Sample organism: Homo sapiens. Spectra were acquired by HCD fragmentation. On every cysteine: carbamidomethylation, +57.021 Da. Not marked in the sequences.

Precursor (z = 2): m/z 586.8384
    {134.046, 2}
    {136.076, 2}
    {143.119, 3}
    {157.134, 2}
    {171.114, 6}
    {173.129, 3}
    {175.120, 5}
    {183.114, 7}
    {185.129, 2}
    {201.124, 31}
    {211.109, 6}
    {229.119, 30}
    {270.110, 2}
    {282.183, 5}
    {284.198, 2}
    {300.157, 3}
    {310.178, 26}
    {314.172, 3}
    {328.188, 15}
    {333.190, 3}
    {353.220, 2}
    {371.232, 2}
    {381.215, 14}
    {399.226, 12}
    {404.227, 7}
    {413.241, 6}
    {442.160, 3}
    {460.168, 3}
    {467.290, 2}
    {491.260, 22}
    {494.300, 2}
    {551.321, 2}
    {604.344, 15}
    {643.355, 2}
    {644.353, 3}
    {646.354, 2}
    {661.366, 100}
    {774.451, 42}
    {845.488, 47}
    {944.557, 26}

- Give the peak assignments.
  175.12 y1; 333.19 y3; 404.23 y4; 491.26 y5; 604.34 y6; 661.37 y7; 774.45 y8; 845.49 y9; 944.56 y10; 229.12 b2; 328.19 b3; 399.23 b4; 643.36 y7-H2O; 211.11 b2-H2O; 310.18 b3-H2O; 381.22 b4-H2O; 494.30 b5-H2O; 551.32 b6-H2O; 201.12 a2; 371.23 a4; 143.12 int(VA-CO); 157.13 int(AL-CO); 171.11 int(VA); 185.13 int(AL); 284.20 int(VAL)

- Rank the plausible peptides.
  EVVALGLSASAR, 0.99

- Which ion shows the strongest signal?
  The peak at m/z 661.366 is the ion y7, which here means the last 7 residues (GLSASAR), charge 1+.

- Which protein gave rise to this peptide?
  Prostaglandin reductase 3 (PTGR3, Q8N4Q0), residues 103 to 114.

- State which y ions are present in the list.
  y1, y3, y4, y5, y6, y7, y8, y9 and y10.